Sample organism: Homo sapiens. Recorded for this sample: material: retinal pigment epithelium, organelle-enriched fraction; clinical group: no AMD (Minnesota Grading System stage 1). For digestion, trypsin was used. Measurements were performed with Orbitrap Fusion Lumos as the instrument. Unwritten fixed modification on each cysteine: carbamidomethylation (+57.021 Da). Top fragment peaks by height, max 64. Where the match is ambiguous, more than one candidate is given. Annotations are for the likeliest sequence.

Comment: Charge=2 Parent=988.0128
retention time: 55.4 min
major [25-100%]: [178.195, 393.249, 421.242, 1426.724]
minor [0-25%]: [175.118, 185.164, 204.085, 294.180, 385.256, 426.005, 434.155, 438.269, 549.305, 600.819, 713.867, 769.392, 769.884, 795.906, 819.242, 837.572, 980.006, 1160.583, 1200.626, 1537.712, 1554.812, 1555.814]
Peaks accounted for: {"y1": 175.12, "y3": 385.26, "y13": 1200.63, "y13^2": 600.82, "y15": 1426.72, "y15^2": 713.87, "b4": 421.24, "b5": 549.31, "y16-NH3^2": 769.39, "a3": 294.18, "a4": 393.25, "int(PLVQ)": 438.27}
Call: (-17.03)-QPLVQPEGSSSGGPGTKPLR
Probability: 0.90
Modified residues: cyclisation to pyroglutamate on the N-terminus
Theoretical neutral mass: 1974.0171 Da
Precursor mass error: -3.0 ppm
Explained intensity: 66%
Bonds covered: 5 of 19
Taxon: Homo sapiens
Measured neutral mass: 1974.011 Da
Residues the ladder does not order: Q1-V4, P6-E7, G8-K17, P18-L19